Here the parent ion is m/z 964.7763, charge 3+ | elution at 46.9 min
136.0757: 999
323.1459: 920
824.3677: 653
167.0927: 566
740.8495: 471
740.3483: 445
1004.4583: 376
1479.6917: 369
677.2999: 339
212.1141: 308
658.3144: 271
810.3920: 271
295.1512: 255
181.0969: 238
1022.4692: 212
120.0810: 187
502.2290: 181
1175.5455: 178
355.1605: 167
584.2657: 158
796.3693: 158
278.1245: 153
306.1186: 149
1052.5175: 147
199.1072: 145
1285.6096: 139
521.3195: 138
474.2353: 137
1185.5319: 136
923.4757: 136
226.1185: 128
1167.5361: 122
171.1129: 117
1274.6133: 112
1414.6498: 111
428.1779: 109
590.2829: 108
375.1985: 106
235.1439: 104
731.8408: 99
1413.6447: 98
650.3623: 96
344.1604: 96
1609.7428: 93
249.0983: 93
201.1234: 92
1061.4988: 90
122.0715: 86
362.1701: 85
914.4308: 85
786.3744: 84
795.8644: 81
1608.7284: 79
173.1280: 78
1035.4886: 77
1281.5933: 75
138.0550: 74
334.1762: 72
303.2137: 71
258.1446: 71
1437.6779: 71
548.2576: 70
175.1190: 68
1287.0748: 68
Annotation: [(303.2137, "y2 +RK"), (521.3195, "y4 +AF"), (650.3623, "y5 +E"), (810.3920, "y6 +C(+57.02)"), (923.4757, "y7 +I"), (1052.5175, "y8 +E"), (1167.5361, "y9 +D"), (1281.5933, "y10 +N"), (1479.6917, "y12 +PT"), (740.3483, "y12++"), (1608.7284, "y13 +E"), (323.1459, "b2 +H(+57.02)Q"), (548.2576, "b4 +PQ"), (677.2999, "b5 +E"), (824.3677, "b6 +F"), (1022.4692, "b8 +PT"), (1185.5319, "b9 +Y"), (1413.6447, "b11 +VE"), (1035.4886, "y8-NH3"), (731.8408, "y12-NH3++"), (795.8644, "y13-H2O++"), (306.1186, "b2-NH3"), (1004.4583, "b8-H2O"), (167.0927, "a1"), (295.1512, "a2"), (796.3693, "a6"), (171.1129, "internal-PT-CO"), (181.0969, "internal-PT-H2O"), (199.1072, "internal-PT"), (226.1185, "internal-QP"), (344.1604, "internal-PTY-H2O"), (355.1605, "internal-PQE"), (362.1701, "internal-PTY"), (428.1779, "internal-PTND"), (502.2290, "internal-PQEF"), (590.2829, "internal-PTYVE"), (120.0810, "imm(F)"), (136.0757, "imm(Y)"), (740.8495, "y12++ M+1"), (1414.6498, "b11 M+1"), (1609.7428, "y13 M+1")]
Interpretation: H(+57.02)QPQEFPTYVEPTNDEIC(+57.02)EAFRK (55%); (+57.02)-HQPQEFPTYVEPTNDEIC(+57.02)EAFRK (15%)

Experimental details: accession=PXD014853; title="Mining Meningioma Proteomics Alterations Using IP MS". The sample was obtained from Homo sapiens. Digestion: trypsin. MS2 spectra: HCD, acquired on Q Exactive.